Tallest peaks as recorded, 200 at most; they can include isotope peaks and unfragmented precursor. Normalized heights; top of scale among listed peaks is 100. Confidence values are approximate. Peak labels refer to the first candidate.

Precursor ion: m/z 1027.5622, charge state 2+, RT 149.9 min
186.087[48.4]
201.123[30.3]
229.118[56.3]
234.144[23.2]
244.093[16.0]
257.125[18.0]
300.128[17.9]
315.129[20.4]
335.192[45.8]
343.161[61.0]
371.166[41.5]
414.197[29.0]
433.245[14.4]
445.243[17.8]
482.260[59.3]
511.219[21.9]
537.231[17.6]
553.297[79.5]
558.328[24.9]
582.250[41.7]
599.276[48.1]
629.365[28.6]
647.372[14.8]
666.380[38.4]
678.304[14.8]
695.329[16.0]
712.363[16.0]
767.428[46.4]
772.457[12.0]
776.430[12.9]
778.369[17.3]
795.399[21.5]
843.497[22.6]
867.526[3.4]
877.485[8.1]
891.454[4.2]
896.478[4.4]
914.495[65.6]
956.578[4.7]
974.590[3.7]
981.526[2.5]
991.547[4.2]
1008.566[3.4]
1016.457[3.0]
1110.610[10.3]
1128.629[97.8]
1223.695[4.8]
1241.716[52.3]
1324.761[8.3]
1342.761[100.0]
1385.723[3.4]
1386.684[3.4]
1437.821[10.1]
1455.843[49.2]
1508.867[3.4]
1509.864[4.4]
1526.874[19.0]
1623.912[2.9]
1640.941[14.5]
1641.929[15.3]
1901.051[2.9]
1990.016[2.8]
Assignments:
186.087  int(NA)
201.123  a2
229.118  b2
234.144  y2
244.093  int(EN)
257.125  int(ANA)
300.128  int(NAN)
315.129  int(ENA)
335.192  y3
343.161  b3
371.166  int(NANA)
414.197  b4
433.245  int(FTLA)
482.260  y4
511.219  b5-NH3
553.297  y5
582.250  b6-NH3
599.276  b6
666.380  y6
695.329  b7-NH3
712.363  b7
767.428  y7
795.399  b8-H2O
896.478  y8-H2O
914.495  y8
1110.610  y10-H2O
1128.629  y10
1223.695  y11-H2O
1241.716  y11
1324.761  y12-H2O
1342.761  y12
1437.821  y13-H2O
1455.843  y13
1508.867  y14-H2O
1509.864  y14-NH3
1526.874  y14
Possible identities:
#1 VENANALTITLFTLAFTSK: very strong
Modifications: none
Chemical formula: C94H152N22O29
Calculated mass: 2053.1096 Da
Error: +0.1 ppm
Share of listed intensity explained: 82%
Protein's organism: Salmo salar

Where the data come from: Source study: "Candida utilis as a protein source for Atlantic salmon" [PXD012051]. The biological material was derived from Salmo salar. Recorded for this sample: material: blood plasma. Digestion: trypsin. Acquired on Q Exactive.